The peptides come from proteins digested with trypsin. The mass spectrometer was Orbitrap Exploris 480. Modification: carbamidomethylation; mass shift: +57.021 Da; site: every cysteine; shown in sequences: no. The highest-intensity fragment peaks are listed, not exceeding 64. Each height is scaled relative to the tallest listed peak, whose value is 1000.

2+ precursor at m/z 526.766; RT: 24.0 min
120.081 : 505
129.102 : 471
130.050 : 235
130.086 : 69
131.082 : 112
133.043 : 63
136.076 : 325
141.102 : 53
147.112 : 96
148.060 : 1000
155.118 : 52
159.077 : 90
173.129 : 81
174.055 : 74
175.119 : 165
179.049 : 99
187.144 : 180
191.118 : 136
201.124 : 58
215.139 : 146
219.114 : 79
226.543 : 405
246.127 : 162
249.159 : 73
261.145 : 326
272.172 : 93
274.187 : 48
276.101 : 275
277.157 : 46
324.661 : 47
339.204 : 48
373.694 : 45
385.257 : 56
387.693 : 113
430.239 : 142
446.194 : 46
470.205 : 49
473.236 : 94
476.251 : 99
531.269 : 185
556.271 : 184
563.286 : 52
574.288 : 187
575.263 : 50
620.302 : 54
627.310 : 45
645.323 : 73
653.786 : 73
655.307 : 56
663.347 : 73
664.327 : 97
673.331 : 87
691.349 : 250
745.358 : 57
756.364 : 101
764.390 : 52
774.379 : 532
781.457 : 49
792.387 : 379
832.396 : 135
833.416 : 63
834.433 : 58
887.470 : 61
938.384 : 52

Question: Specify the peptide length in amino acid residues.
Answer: It contains 10 residues.

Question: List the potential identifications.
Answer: FAKESGATIE (confidence 0.99)

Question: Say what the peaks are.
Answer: y1 at 148.06 | y2 at 261.15 | y8 at 834.43 | b2 at 219.11 | b4 at 476.25 | b5 at 563.29 | b6 at 620.30 | b7 at 691.35 | b8 at 792.39 | y1-18 at 130.05 | b7-18 at 673.33 | b8-18 at 774.38 | b8-18(2+) at 387.69 | b9-18 at 887.47 | a2 at 191.12 | a7 at 663.35 | int. TI-28 at 187.14 | int. TI at 215.14 | imm F at 120.08

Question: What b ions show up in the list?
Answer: b2, b4, b5, b6, b7 and b8.

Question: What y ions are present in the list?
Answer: y1, y2 and y8.

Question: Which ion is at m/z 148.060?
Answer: m/z 148.060 = y1; the last residue (E), charge 1+.

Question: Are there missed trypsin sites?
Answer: Yes; the enzyme missed 1, after K3.